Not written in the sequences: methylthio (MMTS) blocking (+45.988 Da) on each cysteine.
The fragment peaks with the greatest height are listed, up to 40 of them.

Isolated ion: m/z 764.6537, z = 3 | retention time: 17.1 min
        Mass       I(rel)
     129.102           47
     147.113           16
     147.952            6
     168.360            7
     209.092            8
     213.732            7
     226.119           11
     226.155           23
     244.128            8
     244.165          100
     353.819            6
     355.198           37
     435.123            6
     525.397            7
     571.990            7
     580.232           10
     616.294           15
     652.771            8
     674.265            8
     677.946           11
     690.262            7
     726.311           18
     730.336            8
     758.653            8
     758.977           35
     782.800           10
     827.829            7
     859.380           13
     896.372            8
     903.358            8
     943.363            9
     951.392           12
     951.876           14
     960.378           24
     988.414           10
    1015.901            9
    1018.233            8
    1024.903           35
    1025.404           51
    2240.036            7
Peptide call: DKEQHKEEEEEENGADEPK with a sodium ion in place of a proton (+21.982 Da) (unlocalised) (90%)
Neutral mass: 2290.939 Da
Peaks accounted for: 129.102 y1-H2O | 147.113 y1 | 226.119 b2-H2O | 226.155 y2-H2O | 244.128 b2 | 244.165 y2 | 355.198 y3-H2O | 616.294 y6 | 652.771 b10++ | 726.311 y18+++ | 730.336 y7 | 758.653 precursor-H2O+++ | 758.977 precursor-NH3+++ | 827.829 y14++ | 859.380 y8 | 896.372 y15++ | 960.378 b16++ | 988.414 y9 | 1015.901 b17-H2O++ | 1024.903 b17++ | 1025.404 b17++ 13C

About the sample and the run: Species sampled: Marchantia polymorpha. Proteins were digested with trypsin. Precursors were fragmented using HCD; instrument: Orbitrap Exploris 480.